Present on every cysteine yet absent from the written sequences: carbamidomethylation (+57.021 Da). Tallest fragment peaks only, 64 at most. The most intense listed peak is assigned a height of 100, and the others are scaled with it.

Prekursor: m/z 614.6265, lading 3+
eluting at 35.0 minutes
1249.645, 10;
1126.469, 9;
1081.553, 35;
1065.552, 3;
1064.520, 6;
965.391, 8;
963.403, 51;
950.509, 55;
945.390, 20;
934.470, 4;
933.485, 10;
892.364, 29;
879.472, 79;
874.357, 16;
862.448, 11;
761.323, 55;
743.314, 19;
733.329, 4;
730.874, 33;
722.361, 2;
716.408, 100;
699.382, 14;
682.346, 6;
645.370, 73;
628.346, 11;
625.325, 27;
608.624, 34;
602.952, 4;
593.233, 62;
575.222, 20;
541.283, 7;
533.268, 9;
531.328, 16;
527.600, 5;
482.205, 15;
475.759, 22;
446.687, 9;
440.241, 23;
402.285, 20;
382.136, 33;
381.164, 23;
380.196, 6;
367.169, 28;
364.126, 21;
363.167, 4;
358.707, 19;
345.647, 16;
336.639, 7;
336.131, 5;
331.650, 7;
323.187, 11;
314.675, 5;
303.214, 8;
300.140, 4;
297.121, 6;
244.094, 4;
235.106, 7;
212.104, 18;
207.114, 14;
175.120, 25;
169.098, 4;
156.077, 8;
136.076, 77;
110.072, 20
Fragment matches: 175.12: y1 +R, 303.21: y2 +K, 402.29: y3 +V, 531.33: y4 +E, 645.37: y5 +N, 323.19: y5^2, 716.41: y6 +A, 358.71: y6^2, 879.47: y7 +Y, 440.24: y7^2, 950.51: y8 +A, 475.76: y8^2, 1081.55: y9 +M, 541.28: y9^2, 1249.65: y11 +PA, 625.33: y11^2, 682.35: y12^2 +N, 730.87: y13^2 +P, 533.27: y14^3 +H, 382.14: b3 +EDH, 593.23: b5 +PN, 297.12: b5^2, 345.65: b6^2 +P, 761.32: b7 +A, 381.16: b7^2, 892.36: b8 +M, 446.69: b8^2, 963.40: b9 +A, 482.21: b9^2, 1126.47: b10 +Y, 628.35: y5-NH3, 314.68: y5-NH3^2, 699.38: y6-NH3, 862.45: y7-NH3, 933.49: y8-NH3, 1064.52: y9-NH3, 722.36: y13-NH3^2, 364.13: b3-H2O, 575.22: b5-H2O, 336.64: b6-H2O^2, 743.31: b7-H2O, 874.36: b8-H2O, 945.39: b9-H2O, 733.33: a7, 608.62: parent-H2O^3, 169.10: PA internal, 212.10: PN internal, 244.09: NE internal, 300.14: PAM internal, 380.20: PNPA internal, 110.07: imm H, 136.08: imm Y
ID: EDHPNPAMAYANEVKR (firm)
Elemental formula: C78H120N24O26S
Calculated monoisotopic mass: 1840.8526 Da
Precursor error: +2.7 ppm
Matched intensity: 93%
Neutral mass: 1840.858 Da
Order not fixed by the main ion series: E1-D2

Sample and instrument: The material is from Homo sapiens. Digest: trypsin. Fragmented by HCD.